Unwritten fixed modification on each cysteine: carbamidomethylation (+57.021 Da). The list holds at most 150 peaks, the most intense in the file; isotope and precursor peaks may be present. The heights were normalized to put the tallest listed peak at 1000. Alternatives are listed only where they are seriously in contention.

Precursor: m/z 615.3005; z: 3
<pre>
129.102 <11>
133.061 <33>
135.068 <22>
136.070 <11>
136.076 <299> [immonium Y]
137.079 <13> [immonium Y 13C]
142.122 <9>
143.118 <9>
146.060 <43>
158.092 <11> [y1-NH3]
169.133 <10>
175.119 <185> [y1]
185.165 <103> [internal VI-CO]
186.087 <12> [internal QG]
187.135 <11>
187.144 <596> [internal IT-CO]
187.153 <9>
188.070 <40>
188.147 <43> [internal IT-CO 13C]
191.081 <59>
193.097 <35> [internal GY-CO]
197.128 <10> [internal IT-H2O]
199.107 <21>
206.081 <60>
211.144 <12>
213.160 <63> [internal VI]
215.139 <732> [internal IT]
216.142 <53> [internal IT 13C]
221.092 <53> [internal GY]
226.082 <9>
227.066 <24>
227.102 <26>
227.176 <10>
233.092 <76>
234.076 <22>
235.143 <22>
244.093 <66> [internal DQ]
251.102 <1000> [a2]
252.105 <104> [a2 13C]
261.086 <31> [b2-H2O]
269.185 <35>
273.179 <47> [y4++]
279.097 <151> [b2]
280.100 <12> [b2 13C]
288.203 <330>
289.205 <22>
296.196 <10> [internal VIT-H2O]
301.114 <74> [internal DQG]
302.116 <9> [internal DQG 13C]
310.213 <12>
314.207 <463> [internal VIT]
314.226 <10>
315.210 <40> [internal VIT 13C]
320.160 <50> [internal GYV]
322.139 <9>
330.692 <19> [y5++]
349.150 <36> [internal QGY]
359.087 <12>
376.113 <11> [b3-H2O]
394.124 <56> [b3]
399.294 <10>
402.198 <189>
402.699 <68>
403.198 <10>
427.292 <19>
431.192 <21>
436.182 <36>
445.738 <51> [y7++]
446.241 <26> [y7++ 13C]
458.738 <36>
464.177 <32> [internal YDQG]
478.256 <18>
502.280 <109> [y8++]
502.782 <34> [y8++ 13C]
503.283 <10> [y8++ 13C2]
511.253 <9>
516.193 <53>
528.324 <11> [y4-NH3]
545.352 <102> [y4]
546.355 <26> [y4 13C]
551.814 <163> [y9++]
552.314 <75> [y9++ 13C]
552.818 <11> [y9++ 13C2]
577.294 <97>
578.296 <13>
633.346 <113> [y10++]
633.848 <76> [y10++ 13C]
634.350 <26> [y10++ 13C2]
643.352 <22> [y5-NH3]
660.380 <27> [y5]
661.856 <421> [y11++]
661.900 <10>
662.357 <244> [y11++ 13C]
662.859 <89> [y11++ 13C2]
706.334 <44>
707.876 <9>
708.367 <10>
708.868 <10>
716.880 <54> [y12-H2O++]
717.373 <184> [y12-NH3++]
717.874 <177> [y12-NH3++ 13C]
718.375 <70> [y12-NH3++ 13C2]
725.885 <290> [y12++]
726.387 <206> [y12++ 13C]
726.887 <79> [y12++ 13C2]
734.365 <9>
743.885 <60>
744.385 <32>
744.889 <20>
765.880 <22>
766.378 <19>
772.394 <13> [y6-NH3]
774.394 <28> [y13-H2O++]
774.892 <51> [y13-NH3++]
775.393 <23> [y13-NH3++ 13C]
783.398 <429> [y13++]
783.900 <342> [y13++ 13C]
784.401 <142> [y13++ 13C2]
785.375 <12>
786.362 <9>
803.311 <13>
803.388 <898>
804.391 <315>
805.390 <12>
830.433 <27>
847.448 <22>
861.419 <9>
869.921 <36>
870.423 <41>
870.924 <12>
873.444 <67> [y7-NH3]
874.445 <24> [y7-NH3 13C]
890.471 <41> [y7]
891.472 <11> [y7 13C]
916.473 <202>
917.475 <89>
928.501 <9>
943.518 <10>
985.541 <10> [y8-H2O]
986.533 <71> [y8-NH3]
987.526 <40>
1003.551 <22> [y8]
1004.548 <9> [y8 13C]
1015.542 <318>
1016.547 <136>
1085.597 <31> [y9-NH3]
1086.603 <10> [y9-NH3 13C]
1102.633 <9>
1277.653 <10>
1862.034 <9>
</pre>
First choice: DYDQGYVITEDTIRR (99%)
Mods: none | Precursor mass error: +2.6 ppm | Share of listed intensity explained: 68% | Backbone bonds with an ion: 10 of 14 | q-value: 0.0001 | Source protein: N(4)-bis(aminopropyl)spermidine synthase (bpsA, B5Y8E1) | Species: Coprothermobacter proteolyticus | Neutral mass: 1842.880 Da

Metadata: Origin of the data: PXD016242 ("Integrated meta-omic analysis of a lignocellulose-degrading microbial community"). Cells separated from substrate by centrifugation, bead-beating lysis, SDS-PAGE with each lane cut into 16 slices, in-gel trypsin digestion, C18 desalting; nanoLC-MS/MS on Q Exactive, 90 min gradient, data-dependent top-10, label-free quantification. Experimental condition: organism: SEM1b microbial consortium (Ruminiclostridium thermocellum, Coprothermobacter proteolyticus, Methanothermobacter thermautotrophicus and others); material: cells from culture; medium: spruce cellulose medium; time: 13 h. The protease here was trypsin. Measured on Q Exactive (HCD).